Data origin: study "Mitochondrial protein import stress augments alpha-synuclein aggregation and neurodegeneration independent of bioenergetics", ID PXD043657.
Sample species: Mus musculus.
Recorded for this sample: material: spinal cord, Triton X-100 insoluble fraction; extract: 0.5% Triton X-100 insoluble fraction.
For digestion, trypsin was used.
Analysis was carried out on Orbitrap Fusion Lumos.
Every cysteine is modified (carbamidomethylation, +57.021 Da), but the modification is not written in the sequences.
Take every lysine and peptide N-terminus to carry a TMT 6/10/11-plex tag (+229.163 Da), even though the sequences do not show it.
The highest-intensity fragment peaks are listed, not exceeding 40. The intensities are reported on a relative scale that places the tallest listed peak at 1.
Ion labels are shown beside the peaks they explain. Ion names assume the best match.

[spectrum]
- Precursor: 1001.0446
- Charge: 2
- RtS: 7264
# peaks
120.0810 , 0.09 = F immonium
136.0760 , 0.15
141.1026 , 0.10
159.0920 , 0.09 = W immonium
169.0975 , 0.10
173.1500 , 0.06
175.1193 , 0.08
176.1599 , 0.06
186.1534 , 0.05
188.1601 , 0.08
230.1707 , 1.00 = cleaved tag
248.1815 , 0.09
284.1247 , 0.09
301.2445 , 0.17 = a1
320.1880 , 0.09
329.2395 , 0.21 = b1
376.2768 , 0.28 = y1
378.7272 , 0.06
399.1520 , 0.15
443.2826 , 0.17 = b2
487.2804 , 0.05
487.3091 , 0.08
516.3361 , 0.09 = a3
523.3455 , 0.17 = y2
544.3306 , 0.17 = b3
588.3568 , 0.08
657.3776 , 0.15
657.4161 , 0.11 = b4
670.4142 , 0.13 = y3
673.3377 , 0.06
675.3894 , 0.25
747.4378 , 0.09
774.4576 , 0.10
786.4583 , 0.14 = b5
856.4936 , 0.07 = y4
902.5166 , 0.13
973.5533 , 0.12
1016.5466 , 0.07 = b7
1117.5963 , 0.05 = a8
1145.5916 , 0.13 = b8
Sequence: VNTLETEEWFFK
Assignment confidence: almost certain, 99%
Other contenders: none
Modified residues: only the fixed ones | Theoretical neutral mass: 2000.0661 Da | Backbone bonds with an ion: 10 of 11 | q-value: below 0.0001 | Protein: Tyrosine-protein kinase Lyn (Lyn, P25911) | Position in protein: 121-132 | Protein's organism: Mus musculus | Neutral mass: 2000.075 Da